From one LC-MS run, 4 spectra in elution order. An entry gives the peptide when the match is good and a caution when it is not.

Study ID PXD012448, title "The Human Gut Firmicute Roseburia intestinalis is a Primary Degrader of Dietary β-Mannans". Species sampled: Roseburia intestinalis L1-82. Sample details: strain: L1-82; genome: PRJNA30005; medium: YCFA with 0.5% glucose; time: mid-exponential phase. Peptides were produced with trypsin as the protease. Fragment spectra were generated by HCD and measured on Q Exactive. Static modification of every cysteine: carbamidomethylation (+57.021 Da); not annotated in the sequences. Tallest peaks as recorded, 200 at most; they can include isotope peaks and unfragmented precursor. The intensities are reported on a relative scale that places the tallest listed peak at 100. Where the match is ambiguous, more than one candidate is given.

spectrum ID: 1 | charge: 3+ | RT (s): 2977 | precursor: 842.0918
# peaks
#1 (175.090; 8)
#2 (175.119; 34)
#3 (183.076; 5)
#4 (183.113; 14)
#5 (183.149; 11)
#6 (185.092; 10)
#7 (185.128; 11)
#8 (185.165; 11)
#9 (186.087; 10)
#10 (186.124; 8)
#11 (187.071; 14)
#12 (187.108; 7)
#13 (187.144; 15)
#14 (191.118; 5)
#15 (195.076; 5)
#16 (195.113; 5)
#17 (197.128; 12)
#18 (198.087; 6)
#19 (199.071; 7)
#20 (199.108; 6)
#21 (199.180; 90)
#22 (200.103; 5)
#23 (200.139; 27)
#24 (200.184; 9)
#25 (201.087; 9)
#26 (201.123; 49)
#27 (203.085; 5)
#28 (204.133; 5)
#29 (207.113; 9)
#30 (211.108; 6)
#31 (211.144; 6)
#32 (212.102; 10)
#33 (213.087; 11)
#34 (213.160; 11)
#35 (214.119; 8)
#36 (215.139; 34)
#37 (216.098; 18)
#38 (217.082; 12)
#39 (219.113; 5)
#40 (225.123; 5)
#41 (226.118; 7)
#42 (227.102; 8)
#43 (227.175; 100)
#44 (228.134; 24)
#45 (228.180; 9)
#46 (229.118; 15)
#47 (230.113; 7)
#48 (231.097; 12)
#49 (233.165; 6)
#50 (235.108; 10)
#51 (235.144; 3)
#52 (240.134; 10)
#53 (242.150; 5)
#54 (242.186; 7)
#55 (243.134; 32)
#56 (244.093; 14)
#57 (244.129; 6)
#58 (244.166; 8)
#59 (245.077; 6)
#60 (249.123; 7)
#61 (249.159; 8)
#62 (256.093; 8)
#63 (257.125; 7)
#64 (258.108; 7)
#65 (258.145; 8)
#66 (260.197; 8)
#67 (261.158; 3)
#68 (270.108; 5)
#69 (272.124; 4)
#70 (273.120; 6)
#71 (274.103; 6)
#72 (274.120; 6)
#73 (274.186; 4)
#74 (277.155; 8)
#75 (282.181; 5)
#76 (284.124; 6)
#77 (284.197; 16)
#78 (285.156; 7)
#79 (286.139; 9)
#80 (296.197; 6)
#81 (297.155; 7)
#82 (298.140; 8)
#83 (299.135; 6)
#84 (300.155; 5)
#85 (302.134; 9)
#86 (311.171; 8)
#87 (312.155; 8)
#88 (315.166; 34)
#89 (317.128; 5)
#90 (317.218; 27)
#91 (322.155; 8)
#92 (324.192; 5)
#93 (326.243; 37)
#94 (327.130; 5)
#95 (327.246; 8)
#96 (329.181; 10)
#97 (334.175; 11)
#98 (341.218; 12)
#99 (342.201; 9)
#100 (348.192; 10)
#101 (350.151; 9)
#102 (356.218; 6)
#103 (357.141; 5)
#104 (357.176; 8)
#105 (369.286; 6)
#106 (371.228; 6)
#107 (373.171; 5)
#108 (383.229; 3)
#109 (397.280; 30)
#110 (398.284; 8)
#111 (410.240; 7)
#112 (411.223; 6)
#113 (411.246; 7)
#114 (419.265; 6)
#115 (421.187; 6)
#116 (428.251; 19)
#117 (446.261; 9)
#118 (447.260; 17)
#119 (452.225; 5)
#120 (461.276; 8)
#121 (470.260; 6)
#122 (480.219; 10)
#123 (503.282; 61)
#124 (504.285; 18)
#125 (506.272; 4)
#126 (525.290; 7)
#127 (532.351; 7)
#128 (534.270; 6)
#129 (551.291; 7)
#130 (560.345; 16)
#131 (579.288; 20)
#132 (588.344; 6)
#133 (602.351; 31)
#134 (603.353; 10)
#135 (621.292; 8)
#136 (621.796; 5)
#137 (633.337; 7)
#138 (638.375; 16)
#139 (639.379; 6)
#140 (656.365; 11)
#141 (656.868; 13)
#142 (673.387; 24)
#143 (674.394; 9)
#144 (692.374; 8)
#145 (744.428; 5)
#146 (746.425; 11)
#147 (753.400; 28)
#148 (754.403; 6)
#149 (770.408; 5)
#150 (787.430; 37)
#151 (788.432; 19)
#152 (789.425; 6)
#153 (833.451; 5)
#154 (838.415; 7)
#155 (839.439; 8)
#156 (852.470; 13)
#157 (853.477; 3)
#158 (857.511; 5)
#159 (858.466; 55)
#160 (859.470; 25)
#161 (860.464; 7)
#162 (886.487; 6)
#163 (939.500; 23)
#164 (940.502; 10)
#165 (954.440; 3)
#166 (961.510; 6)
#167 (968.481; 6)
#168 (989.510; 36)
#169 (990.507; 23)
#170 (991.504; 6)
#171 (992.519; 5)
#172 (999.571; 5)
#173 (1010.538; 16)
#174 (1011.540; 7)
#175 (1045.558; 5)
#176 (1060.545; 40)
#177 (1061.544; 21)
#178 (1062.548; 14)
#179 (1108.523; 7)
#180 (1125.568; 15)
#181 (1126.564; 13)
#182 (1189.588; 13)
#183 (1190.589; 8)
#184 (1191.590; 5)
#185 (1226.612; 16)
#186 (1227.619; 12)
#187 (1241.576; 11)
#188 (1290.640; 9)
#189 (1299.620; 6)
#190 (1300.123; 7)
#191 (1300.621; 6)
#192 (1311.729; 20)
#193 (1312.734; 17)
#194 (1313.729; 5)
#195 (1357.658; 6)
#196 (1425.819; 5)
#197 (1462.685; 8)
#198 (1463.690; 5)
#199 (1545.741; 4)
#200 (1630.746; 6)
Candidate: no reliable match
Observed mass: 2523.254 Da
Several fragments fit a peptide of similar m/z: IIVAYWSQTGNTEAMANAVGEGIK (3+, m/z 841.76): b2 227.175, y2 260.197, y3 317.218, b3 326.243, b4 397.280, y4 446.261, y5 503.282, b5 560.345, y6 602.351, y7 673.387, b6 746.425, y8 787.430, b7 833.451, y9 858.466, b8 961.510, y10 989.510, y11 1060.545, y12 1189.588, y13 1290.640

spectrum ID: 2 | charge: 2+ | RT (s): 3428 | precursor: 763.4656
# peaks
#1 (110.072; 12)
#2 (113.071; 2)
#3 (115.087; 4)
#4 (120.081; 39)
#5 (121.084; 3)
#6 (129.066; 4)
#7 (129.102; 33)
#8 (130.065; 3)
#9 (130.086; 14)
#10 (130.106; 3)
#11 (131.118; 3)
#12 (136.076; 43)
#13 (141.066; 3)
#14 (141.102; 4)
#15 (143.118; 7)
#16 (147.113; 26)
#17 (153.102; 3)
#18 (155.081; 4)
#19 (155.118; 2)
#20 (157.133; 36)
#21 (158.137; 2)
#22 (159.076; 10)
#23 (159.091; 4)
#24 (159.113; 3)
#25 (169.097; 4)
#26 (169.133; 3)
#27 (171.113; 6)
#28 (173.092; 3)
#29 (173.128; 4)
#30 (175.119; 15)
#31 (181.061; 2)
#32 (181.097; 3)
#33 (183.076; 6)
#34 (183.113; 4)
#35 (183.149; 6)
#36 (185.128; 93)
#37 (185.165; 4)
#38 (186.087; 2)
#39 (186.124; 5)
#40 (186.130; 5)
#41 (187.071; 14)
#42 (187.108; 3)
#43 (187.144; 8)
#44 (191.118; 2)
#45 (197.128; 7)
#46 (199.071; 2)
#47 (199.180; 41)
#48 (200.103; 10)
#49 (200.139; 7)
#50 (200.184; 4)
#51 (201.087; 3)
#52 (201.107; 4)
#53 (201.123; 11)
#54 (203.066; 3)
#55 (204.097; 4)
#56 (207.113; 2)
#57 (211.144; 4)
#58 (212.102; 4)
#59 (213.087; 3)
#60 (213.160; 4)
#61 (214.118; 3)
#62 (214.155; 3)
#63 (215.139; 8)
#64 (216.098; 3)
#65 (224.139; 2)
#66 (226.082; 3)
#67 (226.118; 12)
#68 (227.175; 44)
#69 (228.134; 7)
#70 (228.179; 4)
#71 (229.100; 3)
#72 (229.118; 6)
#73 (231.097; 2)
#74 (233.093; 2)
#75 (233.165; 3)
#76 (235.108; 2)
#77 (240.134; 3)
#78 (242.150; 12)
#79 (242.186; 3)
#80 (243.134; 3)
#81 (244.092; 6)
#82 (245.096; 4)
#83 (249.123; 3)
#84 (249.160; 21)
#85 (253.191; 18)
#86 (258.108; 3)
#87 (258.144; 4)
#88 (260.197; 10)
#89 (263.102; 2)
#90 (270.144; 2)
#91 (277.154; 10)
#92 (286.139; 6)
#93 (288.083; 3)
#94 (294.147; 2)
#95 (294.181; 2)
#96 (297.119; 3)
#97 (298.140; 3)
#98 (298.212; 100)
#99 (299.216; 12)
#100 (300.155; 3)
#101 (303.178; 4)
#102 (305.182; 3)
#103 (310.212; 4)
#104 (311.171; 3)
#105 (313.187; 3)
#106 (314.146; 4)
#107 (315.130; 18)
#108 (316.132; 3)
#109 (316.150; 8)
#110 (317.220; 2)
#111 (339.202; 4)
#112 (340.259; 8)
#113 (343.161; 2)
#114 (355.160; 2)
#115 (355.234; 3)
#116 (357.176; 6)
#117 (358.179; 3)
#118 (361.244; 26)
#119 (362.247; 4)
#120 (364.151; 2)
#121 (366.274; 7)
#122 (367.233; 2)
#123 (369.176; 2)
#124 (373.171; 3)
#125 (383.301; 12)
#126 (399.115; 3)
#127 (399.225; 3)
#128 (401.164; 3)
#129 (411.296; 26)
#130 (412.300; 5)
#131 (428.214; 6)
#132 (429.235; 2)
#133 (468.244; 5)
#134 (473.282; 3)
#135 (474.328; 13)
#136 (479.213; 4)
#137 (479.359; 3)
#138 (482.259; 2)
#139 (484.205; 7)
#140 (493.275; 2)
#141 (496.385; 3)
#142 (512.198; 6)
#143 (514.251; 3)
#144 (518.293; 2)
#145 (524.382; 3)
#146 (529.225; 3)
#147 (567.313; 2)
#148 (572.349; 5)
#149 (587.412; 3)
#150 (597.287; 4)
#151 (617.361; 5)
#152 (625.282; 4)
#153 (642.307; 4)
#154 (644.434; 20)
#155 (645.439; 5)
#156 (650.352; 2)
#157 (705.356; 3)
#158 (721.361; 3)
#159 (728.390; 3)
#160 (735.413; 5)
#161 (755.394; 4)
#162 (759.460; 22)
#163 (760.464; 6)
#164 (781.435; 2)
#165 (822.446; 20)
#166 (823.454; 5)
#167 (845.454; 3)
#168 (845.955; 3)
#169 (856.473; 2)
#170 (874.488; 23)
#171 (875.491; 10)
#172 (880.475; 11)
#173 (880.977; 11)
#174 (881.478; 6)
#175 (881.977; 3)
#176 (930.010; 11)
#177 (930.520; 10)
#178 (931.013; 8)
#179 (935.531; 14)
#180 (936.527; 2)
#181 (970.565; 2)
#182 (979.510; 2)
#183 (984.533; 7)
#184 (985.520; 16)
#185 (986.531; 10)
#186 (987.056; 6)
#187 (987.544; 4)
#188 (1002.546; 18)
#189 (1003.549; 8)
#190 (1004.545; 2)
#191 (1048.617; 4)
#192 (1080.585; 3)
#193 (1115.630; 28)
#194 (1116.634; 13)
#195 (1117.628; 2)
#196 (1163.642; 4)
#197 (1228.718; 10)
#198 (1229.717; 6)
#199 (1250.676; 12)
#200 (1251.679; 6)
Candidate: no peptide assigned
Observed mass: 1524.917 Da

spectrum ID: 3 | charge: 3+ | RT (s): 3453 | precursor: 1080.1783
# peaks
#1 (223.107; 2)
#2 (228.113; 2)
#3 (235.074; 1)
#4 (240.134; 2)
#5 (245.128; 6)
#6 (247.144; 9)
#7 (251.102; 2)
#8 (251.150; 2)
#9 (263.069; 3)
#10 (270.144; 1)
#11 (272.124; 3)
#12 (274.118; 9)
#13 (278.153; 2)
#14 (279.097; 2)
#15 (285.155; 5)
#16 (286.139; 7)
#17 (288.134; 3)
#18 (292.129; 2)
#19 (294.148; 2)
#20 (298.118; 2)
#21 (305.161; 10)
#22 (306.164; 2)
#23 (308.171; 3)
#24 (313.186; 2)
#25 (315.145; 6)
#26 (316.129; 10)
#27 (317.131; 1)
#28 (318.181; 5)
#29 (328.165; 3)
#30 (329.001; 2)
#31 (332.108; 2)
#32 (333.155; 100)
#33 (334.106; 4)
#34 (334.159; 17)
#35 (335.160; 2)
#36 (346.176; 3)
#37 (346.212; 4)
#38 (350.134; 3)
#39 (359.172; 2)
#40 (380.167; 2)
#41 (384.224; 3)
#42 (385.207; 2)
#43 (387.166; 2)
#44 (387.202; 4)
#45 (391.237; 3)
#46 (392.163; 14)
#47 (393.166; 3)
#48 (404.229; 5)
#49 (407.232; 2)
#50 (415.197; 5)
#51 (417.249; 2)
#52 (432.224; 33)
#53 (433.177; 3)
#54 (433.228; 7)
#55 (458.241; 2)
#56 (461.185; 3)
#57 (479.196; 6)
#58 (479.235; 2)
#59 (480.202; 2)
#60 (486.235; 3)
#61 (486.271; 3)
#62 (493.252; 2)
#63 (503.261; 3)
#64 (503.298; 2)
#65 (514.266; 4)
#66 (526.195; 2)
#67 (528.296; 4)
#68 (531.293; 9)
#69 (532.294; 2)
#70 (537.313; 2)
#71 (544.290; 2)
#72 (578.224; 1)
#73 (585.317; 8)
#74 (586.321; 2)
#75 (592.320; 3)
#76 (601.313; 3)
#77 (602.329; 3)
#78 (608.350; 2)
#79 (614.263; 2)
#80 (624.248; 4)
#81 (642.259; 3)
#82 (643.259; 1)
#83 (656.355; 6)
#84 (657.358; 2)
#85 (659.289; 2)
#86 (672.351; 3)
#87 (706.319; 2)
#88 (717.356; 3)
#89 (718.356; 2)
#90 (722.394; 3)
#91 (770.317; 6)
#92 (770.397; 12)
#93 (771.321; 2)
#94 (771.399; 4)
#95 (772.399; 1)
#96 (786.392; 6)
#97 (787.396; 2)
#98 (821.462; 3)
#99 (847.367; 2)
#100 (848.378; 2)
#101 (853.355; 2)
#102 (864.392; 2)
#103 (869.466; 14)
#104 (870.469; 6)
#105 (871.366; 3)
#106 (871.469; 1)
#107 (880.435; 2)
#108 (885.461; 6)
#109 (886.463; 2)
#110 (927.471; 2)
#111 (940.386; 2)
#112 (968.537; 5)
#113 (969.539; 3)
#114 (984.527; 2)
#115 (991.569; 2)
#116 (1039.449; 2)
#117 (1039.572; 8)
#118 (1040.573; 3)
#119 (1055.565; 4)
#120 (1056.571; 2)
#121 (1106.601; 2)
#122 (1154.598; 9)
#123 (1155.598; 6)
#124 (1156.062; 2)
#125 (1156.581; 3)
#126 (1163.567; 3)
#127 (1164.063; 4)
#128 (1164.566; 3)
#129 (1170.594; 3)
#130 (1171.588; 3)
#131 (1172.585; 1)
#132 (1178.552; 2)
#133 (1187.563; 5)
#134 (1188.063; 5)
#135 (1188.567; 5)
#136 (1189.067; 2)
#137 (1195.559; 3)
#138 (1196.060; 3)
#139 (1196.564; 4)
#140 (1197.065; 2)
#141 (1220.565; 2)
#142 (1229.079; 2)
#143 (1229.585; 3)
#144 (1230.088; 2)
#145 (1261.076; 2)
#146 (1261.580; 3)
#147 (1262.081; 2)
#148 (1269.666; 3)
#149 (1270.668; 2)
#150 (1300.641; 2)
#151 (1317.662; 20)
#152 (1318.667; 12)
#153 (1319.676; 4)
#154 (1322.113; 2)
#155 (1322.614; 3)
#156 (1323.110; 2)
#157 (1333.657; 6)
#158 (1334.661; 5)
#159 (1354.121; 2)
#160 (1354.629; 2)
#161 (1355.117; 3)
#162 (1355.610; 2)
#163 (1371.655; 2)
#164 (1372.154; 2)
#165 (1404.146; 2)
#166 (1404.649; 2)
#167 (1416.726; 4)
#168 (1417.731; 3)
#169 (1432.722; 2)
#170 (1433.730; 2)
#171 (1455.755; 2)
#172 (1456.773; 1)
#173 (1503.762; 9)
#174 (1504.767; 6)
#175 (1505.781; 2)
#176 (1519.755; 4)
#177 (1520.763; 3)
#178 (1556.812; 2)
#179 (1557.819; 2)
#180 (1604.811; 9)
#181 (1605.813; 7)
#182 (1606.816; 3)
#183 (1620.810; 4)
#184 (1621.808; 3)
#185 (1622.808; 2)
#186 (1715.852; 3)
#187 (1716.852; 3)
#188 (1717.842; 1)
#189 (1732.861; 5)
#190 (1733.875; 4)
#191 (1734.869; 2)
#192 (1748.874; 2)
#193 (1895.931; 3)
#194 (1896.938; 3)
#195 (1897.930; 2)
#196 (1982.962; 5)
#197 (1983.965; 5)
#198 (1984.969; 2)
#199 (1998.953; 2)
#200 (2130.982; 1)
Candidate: unidentified
Observed mass: 3237.513 Da
Several fragments fit a peptide of similar m/z: NAFVVADM[Oxidation]PFM[Oxidation]SYQTSVYDAVVNAGHLMK (3+, m/z 1079.84): y2 278.153, b3 333.155, y3 391.237, b4 432.224, y4 528.296, b5 531.293, y5 585.317, b6 602.329, y6 656.355, b7 717.356, y7 770.397, b8 864.392, y8 869.466, y9 968.537, y10 1039.572, y11 1154.598, y12 1317.662, y13 1416.726, y14 1503.762, y15 1604.811, y16 1732.861, y17 1895.931, y18 1982.962

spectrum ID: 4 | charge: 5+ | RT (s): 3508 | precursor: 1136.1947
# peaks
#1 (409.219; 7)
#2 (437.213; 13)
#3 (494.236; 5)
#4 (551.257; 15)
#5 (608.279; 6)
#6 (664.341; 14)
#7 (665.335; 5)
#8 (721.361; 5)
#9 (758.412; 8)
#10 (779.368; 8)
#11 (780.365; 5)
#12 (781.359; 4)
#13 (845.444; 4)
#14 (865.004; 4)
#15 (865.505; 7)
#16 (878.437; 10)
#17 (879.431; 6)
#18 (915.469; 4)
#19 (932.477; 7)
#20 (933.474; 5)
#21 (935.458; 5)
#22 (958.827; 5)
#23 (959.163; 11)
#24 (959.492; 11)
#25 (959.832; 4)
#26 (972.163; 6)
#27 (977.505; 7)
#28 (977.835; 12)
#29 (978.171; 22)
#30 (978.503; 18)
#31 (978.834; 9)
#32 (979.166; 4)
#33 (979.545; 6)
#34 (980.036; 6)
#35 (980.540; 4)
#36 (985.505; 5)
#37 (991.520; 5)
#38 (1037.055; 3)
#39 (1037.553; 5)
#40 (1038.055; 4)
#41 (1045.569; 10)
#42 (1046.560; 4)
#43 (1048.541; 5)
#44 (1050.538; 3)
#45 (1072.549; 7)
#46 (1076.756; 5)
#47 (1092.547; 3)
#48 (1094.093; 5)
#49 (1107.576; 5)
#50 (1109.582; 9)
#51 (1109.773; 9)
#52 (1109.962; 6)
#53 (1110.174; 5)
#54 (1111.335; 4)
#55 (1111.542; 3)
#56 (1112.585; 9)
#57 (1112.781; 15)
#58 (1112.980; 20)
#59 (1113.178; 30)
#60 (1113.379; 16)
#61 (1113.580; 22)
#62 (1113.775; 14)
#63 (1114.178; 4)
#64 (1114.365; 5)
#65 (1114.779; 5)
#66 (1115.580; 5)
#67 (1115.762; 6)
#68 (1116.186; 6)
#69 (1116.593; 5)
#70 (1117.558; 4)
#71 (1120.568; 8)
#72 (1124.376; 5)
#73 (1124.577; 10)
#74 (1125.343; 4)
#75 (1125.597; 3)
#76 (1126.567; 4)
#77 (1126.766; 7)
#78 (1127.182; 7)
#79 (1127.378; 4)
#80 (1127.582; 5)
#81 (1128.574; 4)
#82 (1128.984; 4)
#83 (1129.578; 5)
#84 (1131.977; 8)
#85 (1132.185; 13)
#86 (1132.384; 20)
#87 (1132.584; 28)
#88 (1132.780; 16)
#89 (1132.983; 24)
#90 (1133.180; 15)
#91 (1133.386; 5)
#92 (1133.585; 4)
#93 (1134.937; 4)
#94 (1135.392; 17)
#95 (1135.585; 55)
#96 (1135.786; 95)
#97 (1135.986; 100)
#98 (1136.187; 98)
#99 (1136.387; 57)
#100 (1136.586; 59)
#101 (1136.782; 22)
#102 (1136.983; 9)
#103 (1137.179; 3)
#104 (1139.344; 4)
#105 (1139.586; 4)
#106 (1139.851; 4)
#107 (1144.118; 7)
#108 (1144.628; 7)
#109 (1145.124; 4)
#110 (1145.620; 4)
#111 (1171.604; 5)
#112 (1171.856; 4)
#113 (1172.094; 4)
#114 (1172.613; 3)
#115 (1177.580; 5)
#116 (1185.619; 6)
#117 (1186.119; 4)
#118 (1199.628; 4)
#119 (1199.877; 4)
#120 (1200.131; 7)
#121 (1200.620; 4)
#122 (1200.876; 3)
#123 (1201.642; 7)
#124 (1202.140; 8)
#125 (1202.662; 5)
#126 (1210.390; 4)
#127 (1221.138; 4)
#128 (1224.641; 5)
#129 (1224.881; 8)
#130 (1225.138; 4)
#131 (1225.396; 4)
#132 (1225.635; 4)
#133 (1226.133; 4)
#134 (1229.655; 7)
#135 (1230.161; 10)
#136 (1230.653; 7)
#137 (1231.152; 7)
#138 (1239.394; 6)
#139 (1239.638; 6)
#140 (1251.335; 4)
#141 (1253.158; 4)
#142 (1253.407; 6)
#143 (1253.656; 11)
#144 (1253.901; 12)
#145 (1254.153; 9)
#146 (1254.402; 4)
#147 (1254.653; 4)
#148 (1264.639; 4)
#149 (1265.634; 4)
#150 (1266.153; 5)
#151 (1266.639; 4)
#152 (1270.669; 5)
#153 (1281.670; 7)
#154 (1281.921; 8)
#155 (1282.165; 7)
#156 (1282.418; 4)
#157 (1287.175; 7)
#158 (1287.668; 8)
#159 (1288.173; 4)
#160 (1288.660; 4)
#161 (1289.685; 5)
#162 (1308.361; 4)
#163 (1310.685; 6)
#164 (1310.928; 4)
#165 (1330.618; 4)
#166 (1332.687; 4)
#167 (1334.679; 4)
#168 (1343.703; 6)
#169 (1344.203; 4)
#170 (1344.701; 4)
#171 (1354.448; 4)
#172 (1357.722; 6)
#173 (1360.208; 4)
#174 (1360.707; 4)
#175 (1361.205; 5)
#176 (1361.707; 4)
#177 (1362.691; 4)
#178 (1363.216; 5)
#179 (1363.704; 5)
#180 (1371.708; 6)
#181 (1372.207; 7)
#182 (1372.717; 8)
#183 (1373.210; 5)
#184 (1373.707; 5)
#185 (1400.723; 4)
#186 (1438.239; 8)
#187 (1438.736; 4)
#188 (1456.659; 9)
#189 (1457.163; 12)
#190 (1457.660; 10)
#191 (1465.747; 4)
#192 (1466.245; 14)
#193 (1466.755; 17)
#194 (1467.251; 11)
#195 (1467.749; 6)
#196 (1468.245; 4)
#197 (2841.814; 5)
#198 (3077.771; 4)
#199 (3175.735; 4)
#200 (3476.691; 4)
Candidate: no peptide assigned
Observed mass: 5675.937 Da